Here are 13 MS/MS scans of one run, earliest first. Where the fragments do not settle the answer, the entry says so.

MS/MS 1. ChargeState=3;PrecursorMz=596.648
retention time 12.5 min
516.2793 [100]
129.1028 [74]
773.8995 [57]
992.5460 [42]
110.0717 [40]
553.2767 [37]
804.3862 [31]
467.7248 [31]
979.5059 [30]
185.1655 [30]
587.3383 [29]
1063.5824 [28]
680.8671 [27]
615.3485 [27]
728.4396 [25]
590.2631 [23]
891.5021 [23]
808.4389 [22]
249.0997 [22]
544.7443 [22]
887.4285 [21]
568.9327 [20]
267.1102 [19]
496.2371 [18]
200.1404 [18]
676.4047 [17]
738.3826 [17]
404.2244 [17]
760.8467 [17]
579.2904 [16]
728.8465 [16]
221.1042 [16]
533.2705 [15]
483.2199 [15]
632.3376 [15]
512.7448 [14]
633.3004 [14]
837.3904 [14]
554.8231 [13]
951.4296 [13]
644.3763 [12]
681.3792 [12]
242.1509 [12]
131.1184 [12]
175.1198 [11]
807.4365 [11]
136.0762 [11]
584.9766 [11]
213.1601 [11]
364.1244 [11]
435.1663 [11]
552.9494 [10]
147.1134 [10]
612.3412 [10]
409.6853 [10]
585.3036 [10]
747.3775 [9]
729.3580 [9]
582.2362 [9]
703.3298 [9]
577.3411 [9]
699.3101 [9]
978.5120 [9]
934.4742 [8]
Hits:
1. LQADHDALTQLHNRR | secure, 99%
Matched intensity: 15% | Cleavages seen: 7 of 14 | Protein match: diguanylate cyclase (DVU_1805, Q72B33) | Location: 311-325
Peak identities: y(13)(2+) (773.8995); imm(H) (110.0717); y(11)(2+) (680.8671); y(12)(2+) (738.3826); y(9)(2+) (554.8231); b(2) (242.1509); y(1) (175.1198); y(10)(2+) (612.3412); b(13)(2+) (729.3580)
Probably co-isolated: KATYLVPGGGTK (2+, m/z 596.34): y(1) (147.1134); b(2) (200.1404); y(6) (516.2793); b(5) (577.3411); y(7) (615.3485); b(6) (676.4047); y(9) (891.5021); y(10) (992.5460); y(11) (1063.5824)

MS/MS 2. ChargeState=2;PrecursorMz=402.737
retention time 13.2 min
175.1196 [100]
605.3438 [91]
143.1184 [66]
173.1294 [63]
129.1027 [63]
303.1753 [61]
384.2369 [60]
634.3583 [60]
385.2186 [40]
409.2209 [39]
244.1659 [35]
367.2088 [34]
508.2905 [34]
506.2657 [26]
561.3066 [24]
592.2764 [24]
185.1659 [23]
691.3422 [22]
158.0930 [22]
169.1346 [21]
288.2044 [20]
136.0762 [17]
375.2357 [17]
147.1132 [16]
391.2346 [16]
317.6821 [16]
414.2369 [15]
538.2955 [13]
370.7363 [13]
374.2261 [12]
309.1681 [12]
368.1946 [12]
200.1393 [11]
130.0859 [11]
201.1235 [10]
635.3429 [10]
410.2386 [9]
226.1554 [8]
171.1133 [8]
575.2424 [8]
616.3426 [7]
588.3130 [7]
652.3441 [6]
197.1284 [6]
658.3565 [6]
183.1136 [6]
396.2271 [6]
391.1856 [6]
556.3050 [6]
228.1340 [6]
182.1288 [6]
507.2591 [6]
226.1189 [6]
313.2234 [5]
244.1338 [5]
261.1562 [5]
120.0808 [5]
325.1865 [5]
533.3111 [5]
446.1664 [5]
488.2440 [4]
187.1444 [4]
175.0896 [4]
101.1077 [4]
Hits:
1. GLKDFPK | secure, 99%
Matched intensity: 33% | Cleavages seen: 6 of 6 | Protein match: Cytochrome d ubiquinol oxidase, subunit I (cydA, Q726A2) | Location: 303-309
Peak identities: a(2) (143.1184); y(1)-H2O (129.1027); y(5) (634.3583); y(2) (244.1659); y(4) (506.2657); b(5) (561.3066); y(1) (147.1132); y(3) (391.2346); y(5)(2+) (317.6821); b(4) (414.2369); y(6)(2+) (374.2261); y(5)-NH3(2+) (309.1681); y(1)-NH3 (130.0859); y(2)-H2O (226.1554); b(2) (171.1133); y(5)-H2O (616.3426); b(6) (658.3565); b(4)-H2O (396.2271); imm(F) (120.0808); a(5) (533.3111); imm(K) (101.1077)

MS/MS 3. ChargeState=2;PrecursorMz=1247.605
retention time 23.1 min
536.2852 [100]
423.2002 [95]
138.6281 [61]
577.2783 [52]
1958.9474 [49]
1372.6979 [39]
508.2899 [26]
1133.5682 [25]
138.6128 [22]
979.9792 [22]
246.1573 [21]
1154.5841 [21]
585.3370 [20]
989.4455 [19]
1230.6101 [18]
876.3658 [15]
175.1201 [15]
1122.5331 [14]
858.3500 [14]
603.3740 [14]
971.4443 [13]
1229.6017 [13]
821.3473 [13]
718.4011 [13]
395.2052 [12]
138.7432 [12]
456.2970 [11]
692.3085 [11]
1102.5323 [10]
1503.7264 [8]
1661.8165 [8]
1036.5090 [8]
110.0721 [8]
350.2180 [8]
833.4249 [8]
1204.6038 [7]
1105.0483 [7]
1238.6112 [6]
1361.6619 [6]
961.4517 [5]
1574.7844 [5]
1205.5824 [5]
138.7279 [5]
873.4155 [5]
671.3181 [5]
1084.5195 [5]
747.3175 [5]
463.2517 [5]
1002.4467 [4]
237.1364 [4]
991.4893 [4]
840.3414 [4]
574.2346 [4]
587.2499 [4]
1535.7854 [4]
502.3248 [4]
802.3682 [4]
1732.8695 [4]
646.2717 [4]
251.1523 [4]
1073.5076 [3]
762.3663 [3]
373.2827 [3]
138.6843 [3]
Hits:
1. ADVHIPEASAMPAAPAGHADEPAIR | probable, 90%
Matched intensity: 58% | Cleavages seen: 15 of 24 | Protein match: Hydrogenase, CooX subunit, putative (DVU_2289, Q729R0) | Location: 166-190
Peak identities: b(5) (536.2852); b(4) (423.2002); y(20) (1958.9474); y(14) (1372.6979); a(5) (508.2899); y(11) (1133.5682); y(20)(2+) (979.9792); y(23)(2+) (1154.5841); y(5) (585.3370); y(1) (175.1201); b(11) (1122.5331); a(4) (395.2052); y(4) (456.2970); y(15) (1503.7264); y(17) (1661.8165); y(10) (1036.5090); imm(H) (110.0721); int(VHI) (350.2180); b(8) (833.4249); y(12) (1204.6038); y(22)(2+) (1105.0483); precursor-H2O(2+) (1238.6112); b(14) (1361.6619); y(16) (1574.7844); int(VH) (237.1364); b(10) (991.4893); int(PEASAM) (587.2499); y(18) (1732.8695); int(HI) (251.1523)

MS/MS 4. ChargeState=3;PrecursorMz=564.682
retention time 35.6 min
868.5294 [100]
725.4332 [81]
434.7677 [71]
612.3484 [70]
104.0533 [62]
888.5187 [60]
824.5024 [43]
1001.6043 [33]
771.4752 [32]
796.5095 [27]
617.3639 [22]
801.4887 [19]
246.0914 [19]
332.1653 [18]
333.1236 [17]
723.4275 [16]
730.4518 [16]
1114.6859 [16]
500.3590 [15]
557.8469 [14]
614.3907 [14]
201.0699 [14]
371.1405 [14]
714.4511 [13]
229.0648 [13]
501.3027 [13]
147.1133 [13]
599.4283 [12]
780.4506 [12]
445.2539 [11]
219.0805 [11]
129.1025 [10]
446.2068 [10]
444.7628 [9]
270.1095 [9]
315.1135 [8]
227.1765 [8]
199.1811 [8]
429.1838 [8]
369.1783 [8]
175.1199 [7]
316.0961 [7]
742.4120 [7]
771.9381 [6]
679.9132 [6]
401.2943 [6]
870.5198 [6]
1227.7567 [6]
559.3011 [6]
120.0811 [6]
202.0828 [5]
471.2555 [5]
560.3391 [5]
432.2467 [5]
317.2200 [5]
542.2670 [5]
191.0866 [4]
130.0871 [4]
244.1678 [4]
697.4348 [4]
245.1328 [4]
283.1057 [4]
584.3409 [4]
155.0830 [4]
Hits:
1. RIGAVDLVPGDVVLLR | secure, 99%
Matched intensity: 47% | Cleavages seen: 8 of 15 | Protein match: Cation-transporting ATPase, E1-E2 family (DVU_1993, Q72AJ9) | Location: 132-147
Peak identities: y(8) (868.5294); b(7) (725.4332); y(8)(2+) (434.7677); b(6) (612.3484); b(8) (824.5024); y(7) (771.4752); a(8) (796.5095); y(4) (500.3590); y(6) (714.4511); y(5) (599.4283); int(PGD) (270.1095); int(LL) (227.1765); int(LL-CO) (199.1811); int(VPGD) (369.1783); y(1) (175.1199); a(7) (697.4348); int(PG) (155.0830)
Probably co-isolated: MNSMLLISALGKDAVK (3+, m/z 564.32): y(1) (147.1133); b(2) (246.0914); y(3) (317.2200); b(3) (333.1236); y(4) (432.2467); y(5) (560.3391); y(6) (617.3639); y(7) (730.4518); y(8) (801.4887); y(9) (888.5187); y(10) (1001.6043); y(11) (1114.6859)

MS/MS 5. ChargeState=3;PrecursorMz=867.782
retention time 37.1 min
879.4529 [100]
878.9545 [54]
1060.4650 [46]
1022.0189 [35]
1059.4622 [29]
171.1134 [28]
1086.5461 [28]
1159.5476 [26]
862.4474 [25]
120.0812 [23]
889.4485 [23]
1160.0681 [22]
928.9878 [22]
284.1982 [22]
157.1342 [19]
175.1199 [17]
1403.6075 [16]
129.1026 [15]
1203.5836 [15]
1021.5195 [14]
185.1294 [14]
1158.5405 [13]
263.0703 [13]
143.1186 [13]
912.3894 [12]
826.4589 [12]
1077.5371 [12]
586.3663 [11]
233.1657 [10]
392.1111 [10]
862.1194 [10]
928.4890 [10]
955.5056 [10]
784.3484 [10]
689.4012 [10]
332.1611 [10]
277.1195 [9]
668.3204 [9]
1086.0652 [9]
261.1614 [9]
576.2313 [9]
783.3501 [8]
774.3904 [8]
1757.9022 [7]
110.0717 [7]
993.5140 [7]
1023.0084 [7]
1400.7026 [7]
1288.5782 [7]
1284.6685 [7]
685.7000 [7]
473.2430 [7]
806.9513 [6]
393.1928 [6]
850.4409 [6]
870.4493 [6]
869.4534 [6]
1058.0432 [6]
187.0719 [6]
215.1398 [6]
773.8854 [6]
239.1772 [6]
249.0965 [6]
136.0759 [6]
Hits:
1. VALFEGEVPLFDETVEHGKESLR | secure, 99%
Matched intensity: 43% | Cleavages seen: 11 of 22 | Protein match: Probable butyrate kinase (buk, Q72EF0) | Location: 26-48
Peak identities: y(15)(2+)+i (879.4529); y(15)(2+) (878.9545); b(2) (171.1134); precursor-NH3(3+)+i (862.4474); imm(F) (120.0812); b(3) (284.1982); y(1) (175.1199); y(18)(2+) (1021.5195); a(2) (143.1186); y(7) (826.4589); y(19)-NH3(2+) (1077.5371); precursor-NH3(3+) (862.1194); y(16)(2+) (928.4890); y(8) (955.5056); y(6) (689.4012); y(13)(2+)+i (774.3904); b(16)-H2O (1757.9022); imm(H) (110.0717); y(11) (1284.6685); int(PLFD) (473.2430); y(15)-NH3(2+) (870.4493); y(13)(2+) (773.8854)
Probably co-isolated: AIM[Oxidation]DEVFEDFQSMR (2+, m/z 867.38): b(2) (185.1294); y(3) (393.1928); y(5) (668.3204); y(6) (783.3501); y(7) (912.3894); y(8) (1059.4622); y(9) (1158.5405)

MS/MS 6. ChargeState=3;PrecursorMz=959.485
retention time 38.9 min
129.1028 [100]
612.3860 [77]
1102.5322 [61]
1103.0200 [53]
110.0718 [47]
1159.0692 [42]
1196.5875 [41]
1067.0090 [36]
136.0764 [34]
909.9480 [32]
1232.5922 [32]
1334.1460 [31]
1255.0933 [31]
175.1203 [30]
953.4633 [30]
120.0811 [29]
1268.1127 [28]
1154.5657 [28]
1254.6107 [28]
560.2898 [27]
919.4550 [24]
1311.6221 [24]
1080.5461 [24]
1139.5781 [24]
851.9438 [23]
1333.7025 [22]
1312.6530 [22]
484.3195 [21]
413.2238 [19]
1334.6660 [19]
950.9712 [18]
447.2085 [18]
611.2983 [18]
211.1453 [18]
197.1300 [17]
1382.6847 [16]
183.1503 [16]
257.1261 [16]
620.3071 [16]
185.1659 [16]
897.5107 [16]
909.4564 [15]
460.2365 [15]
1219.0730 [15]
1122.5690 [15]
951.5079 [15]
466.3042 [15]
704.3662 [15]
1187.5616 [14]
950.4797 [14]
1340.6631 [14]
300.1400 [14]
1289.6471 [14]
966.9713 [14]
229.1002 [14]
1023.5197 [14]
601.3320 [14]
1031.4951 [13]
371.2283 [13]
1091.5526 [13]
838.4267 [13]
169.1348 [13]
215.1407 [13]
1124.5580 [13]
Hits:
1. LPMAFLAAEDDSFYRHDGIDPVAIGR | probable, 90%
Matched intensity: 41% | Cleavages seen: 13 of 25 | Protein match: Penicillin-binding protein 1A (DVU_0633, Q72EE5) | Location: 79-104
Peak identities: y(6) (612.3860); y(20)(2+) (1102.5322); imm(H) (110.0718); y(21)(2+) (1159.0692); y(19)(2+) (1067.0090); imm(Y) (136.0764); y(22)(2+) (1232.5922); y(1) (175.1203); precursor-H2O(3+) (953.4633); imm(F) (120.0811); y(23)(2+) (1268.1127); b(5) (560.2898); y(15)(2+) (851.9438); b(4) (413.2238); int(PMAF) (447.2085); b(2) (211.1453); a(2) (183.1503); y(9) (897.5107); y(16)(2+) (909.4564); int(PMA) (300.1400); y(17)(2+) (966.9713); y(18)(2+) (1031.4951)

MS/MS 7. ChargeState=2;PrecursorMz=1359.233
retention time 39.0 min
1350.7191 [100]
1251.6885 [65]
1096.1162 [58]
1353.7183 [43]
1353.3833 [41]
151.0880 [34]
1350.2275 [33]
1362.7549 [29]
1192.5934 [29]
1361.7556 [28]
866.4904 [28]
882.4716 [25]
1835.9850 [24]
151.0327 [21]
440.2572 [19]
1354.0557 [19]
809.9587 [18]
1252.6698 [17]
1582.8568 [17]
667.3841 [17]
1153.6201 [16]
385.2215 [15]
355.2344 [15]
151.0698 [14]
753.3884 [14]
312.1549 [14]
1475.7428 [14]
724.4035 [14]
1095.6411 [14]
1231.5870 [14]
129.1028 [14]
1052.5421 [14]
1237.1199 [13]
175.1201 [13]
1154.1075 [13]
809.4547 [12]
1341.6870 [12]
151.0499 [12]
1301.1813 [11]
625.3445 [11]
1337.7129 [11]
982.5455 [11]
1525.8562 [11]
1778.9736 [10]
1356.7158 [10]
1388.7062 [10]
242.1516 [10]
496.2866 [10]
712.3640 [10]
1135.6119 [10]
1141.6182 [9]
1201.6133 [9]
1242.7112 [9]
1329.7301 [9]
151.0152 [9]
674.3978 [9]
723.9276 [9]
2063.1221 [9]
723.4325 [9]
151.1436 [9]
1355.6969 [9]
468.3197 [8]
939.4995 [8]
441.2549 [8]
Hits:
1. VAAILKGDVDFISPVPVQDYDQLSK | probable, 90%
Matched intensity: 26% | Cleavages seen: 8 of 24 | Protein match: Oligopeptide/dipeptide ABC transporter, periplasmic oligopeptide/dipeptide-binding protein (DVU_0169, Q72FP4) | Location: 237-261
Peak identities: precursor-NH3(2+) (1350.7191); precursor-H2O(2+) (1350.2275); y(10) (1192.5934); b(4) (355.2344); y(6) (753.3884); y(13) (1475.7428); y(1)-H2O (129.1028); y(24)-NH3(2+) (1301.1813); b(10) (982.5455); b(15) (1525.8562); y(12) (1388.7062); b(3) (242.1516); b(12) (1242.7112); b(13) (1329.7301); b(5) (468.3197)
Probably co-isolated: NTPVDKGGIGPVGYPLVADIQHELAR (2+, m/z 1358.74): y(1) (175.1201); y(5) (625.3445); b(7) (712.3640); y(7) (866.4904); b(9) (882.4716); b(12) (1135.6119); b(14) (1355.6969); y(12) (1361.7556)

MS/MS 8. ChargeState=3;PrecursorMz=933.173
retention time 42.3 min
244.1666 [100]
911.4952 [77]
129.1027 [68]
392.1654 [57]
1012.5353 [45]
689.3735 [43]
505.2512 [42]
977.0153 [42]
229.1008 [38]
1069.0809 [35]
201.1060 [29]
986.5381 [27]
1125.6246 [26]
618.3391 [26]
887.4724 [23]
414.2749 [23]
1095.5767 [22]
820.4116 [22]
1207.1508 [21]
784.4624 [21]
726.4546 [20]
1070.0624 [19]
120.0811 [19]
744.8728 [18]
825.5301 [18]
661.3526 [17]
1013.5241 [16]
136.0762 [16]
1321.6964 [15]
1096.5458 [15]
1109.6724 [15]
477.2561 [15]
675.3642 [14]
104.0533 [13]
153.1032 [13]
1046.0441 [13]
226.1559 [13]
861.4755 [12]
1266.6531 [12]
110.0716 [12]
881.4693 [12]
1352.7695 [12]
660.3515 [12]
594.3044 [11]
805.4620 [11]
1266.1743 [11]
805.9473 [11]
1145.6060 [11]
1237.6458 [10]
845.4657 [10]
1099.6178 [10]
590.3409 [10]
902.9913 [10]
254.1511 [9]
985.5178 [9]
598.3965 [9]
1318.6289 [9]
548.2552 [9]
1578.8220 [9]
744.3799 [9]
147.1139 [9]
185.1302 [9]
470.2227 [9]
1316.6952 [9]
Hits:
1. GVPMYLLAMPDEKNEGNLVQAIGIPK | probable, 90%
Matched intensity: 65% | Cleavages seen: 16 of 25 | Protein match: Cytochrome d ubiquinol oxidase, subunit I (cydA, Q726A2) | Location: 262-287
Peak identities: y(2) (244.1666); y(17)(2+) (911.4952); a(2) (129.1027); int(PMY) (392.1654); y(19)(2+) (1012.5353); int(PMYLLA) (689.3735); int(PMYL) (505.2512); y(18)(2+) (977.0153); int(PM) (229.1008); y(20)(2+) (1069.0809); int(PM-CO) (201.1060); y(21)(2+) (1125.6246); int(PMYLL) (618.3391); y(4) (414.2749); y(22)(2+) (1207.1508); y(7) (726.4546); y(8) (825.5301); b(6) (661.3526); imm(Y) (136.0762); y(11) (1109.6724); imm(M) (104.0533); a(3) (226.1559); y(13) (1352.7695); y(15)(2+) (805.4620); b(8) (845.4657); y(17)-NH3(2+) (902.9913); b(3) (254.1511); y(6) (598.3965); b(5) (548.2552); y(1) (147.1139); int(LA) (185.1302)

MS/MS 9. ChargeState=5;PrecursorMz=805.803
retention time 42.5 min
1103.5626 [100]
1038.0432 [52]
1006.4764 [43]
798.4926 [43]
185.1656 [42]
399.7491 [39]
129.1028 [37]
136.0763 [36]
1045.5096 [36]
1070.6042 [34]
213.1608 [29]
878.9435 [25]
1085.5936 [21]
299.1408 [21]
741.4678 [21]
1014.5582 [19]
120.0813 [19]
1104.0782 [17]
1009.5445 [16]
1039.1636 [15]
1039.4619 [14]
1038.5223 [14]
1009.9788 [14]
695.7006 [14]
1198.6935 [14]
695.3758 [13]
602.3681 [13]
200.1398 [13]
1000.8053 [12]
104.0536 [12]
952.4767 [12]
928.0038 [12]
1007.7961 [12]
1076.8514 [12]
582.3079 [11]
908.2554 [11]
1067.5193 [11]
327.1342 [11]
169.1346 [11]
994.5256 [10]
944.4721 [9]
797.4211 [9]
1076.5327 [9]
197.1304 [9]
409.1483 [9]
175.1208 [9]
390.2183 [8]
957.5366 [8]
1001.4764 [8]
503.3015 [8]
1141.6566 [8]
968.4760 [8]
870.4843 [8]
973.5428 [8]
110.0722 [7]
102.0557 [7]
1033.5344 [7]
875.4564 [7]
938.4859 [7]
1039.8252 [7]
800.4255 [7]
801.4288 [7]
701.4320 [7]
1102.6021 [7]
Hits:
1. NISKDEVYFVLSGDHSTPIEEMDHSADPLPVVLWGK | uncertain, 60%
Peak identities: y(7) (798.4926); y(7)(2+) (399.7491); y(1)-H2O (129.1028); imm(Y) (136.0763); imm(F) (120.0813); y(5) (602.3681); a(2) (200.1398); imm(M) (104.0536); y(3) (390.2183); y(4) (503.3015); imm(H) (110.0722); imm(E) (102.0557); y(6) (701.4320)
Probably co-isolated: VIMGYDDELALLAGTDPDILKR (3+, m/z 806.76): y(1) (175.1208); b(2) (213.1608); y(6) (741.4678); y(8) (957.5366); y(9) (1014.5582); y(10) (1085.5936); y(11) (1198.6935)

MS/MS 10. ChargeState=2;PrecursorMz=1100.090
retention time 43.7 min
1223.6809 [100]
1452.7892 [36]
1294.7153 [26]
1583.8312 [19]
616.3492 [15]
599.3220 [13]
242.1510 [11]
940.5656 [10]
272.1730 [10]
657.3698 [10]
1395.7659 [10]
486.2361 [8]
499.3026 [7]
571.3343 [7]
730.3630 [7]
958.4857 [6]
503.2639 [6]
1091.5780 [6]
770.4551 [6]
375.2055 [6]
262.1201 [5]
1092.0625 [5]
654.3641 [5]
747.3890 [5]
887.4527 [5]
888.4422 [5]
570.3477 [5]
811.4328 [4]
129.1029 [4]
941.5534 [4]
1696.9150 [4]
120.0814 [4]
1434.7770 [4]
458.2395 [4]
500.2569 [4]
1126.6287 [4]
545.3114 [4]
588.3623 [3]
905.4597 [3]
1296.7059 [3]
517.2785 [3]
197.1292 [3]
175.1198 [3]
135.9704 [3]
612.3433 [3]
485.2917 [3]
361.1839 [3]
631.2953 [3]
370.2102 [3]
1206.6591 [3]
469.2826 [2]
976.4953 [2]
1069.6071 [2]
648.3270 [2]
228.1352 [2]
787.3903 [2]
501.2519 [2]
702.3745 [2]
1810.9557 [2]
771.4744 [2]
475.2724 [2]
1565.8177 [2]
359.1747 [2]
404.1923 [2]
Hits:
1. AAVFNLMGTAPGEGLLSAGGLPR | secure, 99%
Matched intensity: 81% | Cleavages seen: 16 of 22 | Protein match: Uncharacterized protein (Dvul_0947, A0A0H3A7F6) | Location: 174-196
Peak identities: y(13) (1223.6809); y(16) (1452.7892); y(14) (1294.7153); y(17) (1583.8312); b(6) (616.3492); b(6)-NH3 (599.3220); b(3) (242.1510); y(10) (940.5656); y(2) (272.1730); y(7) (657.3698); y(15) (1395.7659); b(5)-NH3 (486.2361); y(5) (499.3026); b(7)-NH3 (730.3630); b(10)-H2O (958.4857); b(5) (503.2639); precursor-NH3(2+) (1091.5780); y(8) (770.4551); int(FNL) (375.2055); int(FN) (262.1201); b(7) (747.3890); b(9)-H2O (887.4527); y(18) (1696.9150); imm(F) (120.0814); y(16)-H2O (1434.7770); y(12) (1126.6287); b(9) (905.4597); y(1) (175.1198); y(13)(2+) (612.3433); y(13)-NH3 (1206.6591); b(10) (976.4953); y(11) (1069.6071); int(NL) (228.1352); b(8)-NH3 (787.3903); y(19) (1810.9557); a(5) (475.2724); y(17)-H2O (1565.8177); int(NLM) (359.1747)

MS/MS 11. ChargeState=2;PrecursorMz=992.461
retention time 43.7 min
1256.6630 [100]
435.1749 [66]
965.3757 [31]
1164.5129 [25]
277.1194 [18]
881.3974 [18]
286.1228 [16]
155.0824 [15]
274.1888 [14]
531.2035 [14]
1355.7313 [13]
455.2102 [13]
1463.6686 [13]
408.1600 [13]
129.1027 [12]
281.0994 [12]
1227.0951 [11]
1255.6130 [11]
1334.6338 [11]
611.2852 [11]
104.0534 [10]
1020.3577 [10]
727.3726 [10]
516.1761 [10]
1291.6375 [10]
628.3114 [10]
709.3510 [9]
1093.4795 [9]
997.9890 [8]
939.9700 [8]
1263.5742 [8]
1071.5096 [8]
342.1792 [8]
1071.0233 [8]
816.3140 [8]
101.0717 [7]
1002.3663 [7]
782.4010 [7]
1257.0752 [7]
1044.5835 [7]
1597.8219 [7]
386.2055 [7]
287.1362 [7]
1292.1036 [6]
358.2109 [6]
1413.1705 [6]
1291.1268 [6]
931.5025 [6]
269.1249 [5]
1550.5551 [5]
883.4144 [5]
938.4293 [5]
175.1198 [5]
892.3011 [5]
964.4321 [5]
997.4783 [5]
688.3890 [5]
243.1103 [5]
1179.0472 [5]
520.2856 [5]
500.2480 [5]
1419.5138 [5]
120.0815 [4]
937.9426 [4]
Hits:
1. FEMIEAVAEEDEALMEK | secure, 99%
Matched intensity: 18% | Cleavages seen: 9 of 16 | Protein match: Elongation factor G (fusA, Q72CI3) | Location: 213-229
Peak identities: y(10) (1164.5129); b(2) (277.1194); y(13) (1463.6686); b(3) (408.1600); y(1)-H2O (129.1027); y(12) (1334.6338); imm(M) (104.0534); y(9) (1093.4795); y(11) (1263.5742); y(8) (964.4321); y(4) (520.2856); imm(F) (120.0815)
Probably co-isolated: AGSAVNQVPDLATAWLDVR (2+, m/z 992.02): y(1) (175.1198); y(2) (274.1888); b(4) (287.1362); b(5) (386.2055); b(6) (500.2480); b(7) (628.3114); b(8) (727.3726); y(8) (931.5025); y(9) (1044.5835); y(11) (1256.6630); y(12) (1355.7313)

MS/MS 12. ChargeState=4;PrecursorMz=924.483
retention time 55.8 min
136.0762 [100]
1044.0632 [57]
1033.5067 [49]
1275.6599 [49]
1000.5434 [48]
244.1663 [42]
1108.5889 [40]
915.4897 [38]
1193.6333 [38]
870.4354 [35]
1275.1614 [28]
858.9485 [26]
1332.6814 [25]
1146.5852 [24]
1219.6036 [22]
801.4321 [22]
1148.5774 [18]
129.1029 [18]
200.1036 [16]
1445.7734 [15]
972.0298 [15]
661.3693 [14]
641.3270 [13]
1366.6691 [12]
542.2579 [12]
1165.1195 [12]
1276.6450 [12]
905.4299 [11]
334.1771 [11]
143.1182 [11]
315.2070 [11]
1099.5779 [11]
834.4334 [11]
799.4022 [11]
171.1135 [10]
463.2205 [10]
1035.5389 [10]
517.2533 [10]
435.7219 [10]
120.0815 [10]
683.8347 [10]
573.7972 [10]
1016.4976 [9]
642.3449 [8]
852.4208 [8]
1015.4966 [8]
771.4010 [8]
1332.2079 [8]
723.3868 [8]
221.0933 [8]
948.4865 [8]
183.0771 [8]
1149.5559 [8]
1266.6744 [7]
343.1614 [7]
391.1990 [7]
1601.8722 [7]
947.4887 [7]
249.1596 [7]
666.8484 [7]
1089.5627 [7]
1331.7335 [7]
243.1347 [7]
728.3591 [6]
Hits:
1. AQDGGIVSAAYIYGLESGLLDGVIIADKEDGFAAAPK | secure, 99%
Matched intensity: 88% | Cleavages seen: 25 of 36 | Protein match: Coenzyme F420 hydrogenase subunit beta (fruB, Q6LXG6) | Location: 24-60
Peak identities: imm(Y) (136.0762); y(21)(2+) (1044.0632); b(11) (1033.5067); y(25)(2+)+i (1275.6599); y(20)(2+) (1000.5434); y(2) (244.1663); y(22)(2+) (1108.5889); y(18)(2+) (915.4897); y(24)(2+) (1193.6333); b(10) (870.4354); y(25)(2+) (1275.1614); y(17)(2+) (858.9485); y(13) (1332.6814); b(12) (1146.5852); y(12) (1219.6036); y(16)(2+) (801.4321); y(11) (1148.5774); y(1)-H2O (129.1029); b(2) (200.1036); y(14) (1445.7734); y(19)(2+) (972.0298); y(7) (661.3693); b(7) (641.3270); b(14) (1366.6691); b(6) (542.2579); y(23)(2+) (1165.1195); y(9) (905.4299); int(IYG) (334.1771); int(GI-CO) (143.1182); y(3) (315.2070); y(22)-H2O(2+) (1099.5779); b(9) (799.4022); int(GI) (171.1135); int(YGLE) (463.2205); y(21)-NH3(2+) (1035.5389); imm(F) (120.0815); y(10)-NH3 (1016.4976); b(10)-H2O (852.4208); b(11)-H2O (1015.4966); a(9) (771.4010); y(14)(2+) (723.3868); int(YG) (221.0933); b(2)-NH3 (183.0771); int(DGGI) (343.1614); y(16) (1601.8722); y(13)(2+) (666.8484); int(LE) (243.1347); b(8) (728.3591)

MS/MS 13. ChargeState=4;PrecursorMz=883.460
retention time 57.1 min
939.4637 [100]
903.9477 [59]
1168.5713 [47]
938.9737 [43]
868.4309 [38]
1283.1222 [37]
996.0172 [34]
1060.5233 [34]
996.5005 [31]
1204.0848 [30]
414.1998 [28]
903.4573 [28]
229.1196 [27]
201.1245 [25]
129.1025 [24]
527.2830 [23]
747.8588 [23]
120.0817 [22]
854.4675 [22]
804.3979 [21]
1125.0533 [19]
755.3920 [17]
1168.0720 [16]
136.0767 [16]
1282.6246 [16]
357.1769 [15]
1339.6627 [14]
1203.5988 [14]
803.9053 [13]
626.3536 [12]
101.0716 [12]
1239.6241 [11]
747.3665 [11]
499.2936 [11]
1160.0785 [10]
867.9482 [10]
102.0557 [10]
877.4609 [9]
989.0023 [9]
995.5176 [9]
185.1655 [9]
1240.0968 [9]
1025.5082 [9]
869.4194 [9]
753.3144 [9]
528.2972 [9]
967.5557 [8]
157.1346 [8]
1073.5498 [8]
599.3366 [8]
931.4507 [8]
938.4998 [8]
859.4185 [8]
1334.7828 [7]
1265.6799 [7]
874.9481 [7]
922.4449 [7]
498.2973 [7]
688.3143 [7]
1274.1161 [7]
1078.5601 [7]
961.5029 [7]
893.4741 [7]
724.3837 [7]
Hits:
1. DLQGIVEVISAASEELAAQIEQASRGAEFQSQR | probable, 90%
Matched intensity: 44% | Cleavages seen: 18 of 32 | Protein match: Methyl-accepting chemotaxis protein (DVU_1857, Q72AY3) | Location: 416-448
Peak identities: y(17)(2+) (938.9737); y(24)(2+)+i (1283.1222); y(9)-H2O (1060.5233); b(4) (414.1998); y(16)(2+) (903.4573); b(2) (229.1196); a(2) (201.1245); b(5) (527.2830); imm(F) (120.0817); b(8) (854.4675); b(7) (755.3920); y(21)(2+) (1168.0720); y(24)(2+) (1282.6246); b(3) (357.1769); y(22)(2+) (1203.5988); y(14)(2+) (803.9053); b(6) (626.3536); imm(Q) (101.0716); y(13)(2+) (747.3665); a(5) (499.2936); y(15)(2+) (867.9482); imm(E) (102.0557); y(18)(2+) (995.5176); b(9) (967.5557); y(15)-NH3(2+) (859.4185); b(13)-H2O (1265.6799); y(8) (922.4449); y(24)-NH3(2+) (1274.1161); y(9) (1078.5601)

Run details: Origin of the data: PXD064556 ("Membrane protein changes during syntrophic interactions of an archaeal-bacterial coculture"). The study covers Nitratidesulfovibrio vulgaris str. Hildenborough and Methanococcus maripaludis S2. Sample details: material: whole cells; medium: CCMA medium, anaerobic, 37 °C; time: stationary phase. The protein sample was treated with trypsin for digestion. Instrument: Orbitrap Exploris 480; fragmentation: HCD.